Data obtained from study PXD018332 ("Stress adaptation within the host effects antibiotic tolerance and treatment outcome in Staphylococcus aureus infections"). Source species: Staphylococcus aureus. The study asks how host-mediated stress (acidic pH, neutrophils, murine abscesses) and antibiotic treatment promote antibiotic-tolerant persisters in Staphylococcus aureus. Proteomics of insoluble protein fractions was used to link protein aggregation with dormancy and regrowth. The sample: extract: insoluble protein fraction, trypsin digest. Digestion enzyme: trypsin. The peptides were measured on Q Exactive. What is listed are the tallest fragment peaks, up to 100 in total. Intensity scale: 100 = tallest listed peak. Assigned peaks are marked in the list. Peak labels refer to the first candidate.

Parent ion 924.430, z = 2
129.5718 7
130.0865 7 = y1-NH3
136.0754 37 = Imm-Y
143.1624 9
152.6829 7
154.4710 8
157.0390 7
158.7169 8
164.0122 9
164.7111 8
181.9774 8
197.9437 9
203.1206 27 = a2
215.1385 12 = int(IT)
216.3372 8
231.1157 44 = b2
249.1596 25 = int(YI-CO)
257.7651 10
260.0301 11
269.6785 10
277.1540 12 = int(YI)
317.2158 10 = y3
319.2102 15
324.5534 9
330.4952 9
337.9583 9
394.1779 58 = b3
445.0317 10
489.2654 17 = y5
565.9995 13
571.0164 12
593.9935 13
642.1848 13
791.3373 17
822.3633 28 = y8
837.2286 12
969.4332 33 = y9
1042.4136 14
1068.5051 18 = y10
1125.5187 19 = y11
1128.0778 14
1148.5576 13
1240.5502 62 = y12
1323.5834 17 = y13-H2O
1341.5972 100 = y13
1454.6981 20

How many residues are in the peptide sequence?
The peptide has 17 residues.

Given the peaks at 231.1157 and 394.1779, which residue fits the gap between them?
Gap of 163.0622 observed, consistent with residue mass 163.0633 for tyrosine (Y).

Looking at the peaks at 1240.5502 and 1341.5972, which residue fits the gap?
Gap of 101.0470 observed, consistent with residue mass 101.0477 for threonine (T).

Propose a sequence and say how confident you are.
VMYITDGVFSMDGDVAK - near certain